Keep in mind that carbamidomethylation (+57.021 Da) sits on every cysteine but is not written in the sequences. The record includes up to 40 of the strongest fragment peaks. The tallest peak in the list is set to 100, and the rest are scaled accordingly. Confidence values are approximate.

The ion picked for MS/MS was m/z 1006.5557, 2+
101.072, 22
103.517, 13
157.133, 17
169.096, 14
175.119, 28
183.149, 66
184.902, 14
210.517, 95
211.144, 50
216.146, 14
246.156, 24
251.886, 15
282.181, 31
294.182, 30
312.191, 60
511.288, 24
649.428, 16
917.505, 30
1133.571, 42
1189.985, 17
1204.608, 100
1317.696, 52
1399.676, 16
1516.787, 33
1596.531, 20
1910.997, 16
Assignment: LAPLTAQLASELTQSLEAR (prob. 0.90)
Elemental formula: C87H150N24O30
Monoisotopic mass: 2011.0950 Da
Explained intensity: 72%
Bond coverage: 8 of 18
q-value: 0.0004
Source protein: DUF2486 family protein (H16_A2988, Q0K7F7)
Organism: Cupriavidus necator
Precursor neutral mass: 2011.097 Da
Order taken from the database: L1-P3, L4-T5, A6-Q7, S10-E11, L12-E17
Ions assigned:
- 175.119: y(1)+
- 246.156: y(2)+
- 917.505: y(8)+
- 1133.571: y(10)+
- 1204.608: y(11)+
- 1317.696: y(12)+
- 1516.787: y(14)+
- 282.181: b(3)+
- 157.133: a(2)+
- 169.096: internal AP
- 183.149: internal PL-CO
- 211.144: internal PL
- 294.182: internal PLT-H2O
- 312.191: internal PLT
- 511.288: internal PLTAQ
- 101.072: immonium Q

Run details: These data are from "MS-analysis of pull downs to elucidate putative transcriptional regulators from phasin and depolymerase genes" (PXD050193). This one is from Cupriavidus necator H16. The digest was prepared with trypsin. Instrument of acquisition: Q Exactive HF. Fragment m/z values are singly charged equivalents where a charge could be assigned, and as recorded otherwise.